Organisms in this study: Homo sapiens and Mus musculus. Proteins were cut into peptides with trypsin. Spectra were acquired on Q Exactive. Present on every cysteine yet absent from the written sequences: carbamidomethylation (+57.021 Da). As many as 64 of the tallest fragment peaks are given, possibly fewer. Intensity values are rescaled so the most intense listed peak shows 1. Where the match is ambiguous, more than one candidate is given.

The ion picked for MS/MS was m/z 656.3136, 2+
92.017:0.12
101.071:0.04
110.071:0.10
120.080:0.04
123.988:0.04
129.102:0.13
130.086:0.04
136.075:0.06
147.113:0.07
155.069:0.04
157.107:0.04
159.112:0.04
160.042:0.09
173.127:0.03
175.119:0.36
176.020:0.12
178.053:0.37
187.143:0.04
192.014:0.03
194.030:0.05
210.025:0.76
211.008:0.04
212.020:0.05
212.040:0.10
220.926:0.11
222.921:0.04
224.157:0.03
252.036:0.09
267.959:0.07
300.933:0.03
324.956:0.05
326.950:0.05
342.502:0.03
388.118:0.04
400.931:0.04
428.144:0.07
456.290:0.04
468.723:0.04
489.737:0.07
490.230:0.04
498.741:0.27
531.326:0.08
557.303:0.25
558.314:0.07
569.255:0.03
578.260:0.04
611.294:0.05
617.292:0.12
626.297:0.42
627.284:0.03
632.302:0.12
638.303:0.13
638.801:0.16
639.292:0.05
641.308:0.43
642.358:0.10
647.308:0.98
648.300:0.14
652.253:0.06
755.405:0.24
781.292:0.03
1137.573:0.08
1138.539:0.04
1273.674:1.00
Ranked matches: no reliable match